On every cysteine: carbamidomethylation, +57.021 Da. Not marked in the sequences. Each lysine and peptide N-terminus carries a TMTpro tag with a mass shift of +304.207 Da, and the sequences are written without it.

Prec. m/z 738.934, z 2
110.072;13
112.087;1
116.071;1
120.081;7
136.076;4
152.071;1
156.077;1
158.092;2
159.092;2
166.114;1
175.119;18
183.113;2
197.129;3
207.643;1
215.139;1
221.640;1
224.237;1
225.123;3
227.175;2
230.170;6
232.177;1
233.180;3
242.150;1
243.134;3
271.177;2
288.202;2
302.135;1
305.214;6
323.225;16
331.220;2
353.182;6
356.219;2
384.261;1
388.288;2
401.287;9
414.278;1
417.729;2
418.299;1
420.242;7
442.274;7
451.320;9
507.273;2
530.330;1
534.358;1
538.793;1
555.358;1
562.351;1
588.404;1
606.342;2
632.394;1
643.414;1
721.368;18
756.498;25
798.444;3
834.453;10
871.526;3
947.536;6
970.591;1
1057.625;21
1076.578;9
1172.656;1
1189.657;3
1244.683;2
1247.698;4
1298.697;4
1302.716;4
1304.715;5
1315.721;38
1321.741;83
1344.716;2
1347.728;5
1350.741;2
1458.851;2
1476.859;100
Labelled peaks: 175.119 [y1], 288.202 [y2], 401.287 [y3], 530.330 [y4], 643.414 [y5], 756.498 [y6], 871.526 [y7], 970.591 [y8], 1057.625 [y9], 420.242 [b1], 507.273 [b2], 606.342 [b3], 721.368 [b4], 834.453 [b5], 947.536 [b6], 1076.578 [b7], 1189.657 [b8], 158.092 [y1-NH3], 271.177 [y2-NH3], 384.261 [y3-NH3], 1476.859 [parent], 302.135 [internal SVD], 356.219 [internal ILE], 112.087 [Imm-R-NH3], 305.214 [cleaved tag]
Peptide: N(deam)SVDILELLR [0.99]
Molecular formula: C59[13C]7H114N14[15N]2O21
Explained intensity: 49%
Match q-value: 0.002
Neutral mass: 1475.853 Da

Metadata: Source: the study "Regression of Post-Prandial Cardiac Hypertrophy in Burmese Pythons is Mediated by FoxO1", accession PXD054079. Origin (species): Python bivittatus. Conditions of this sample: material: heart ventricle tissue; mixed: pooled feeding timepoints (TMT multiplex). Digestion enzyme: trypsin. These spectra were measured on Q Exactive HF-X. Fragment peaks have been charge-reduced to 1+ wherever their charge could be determined.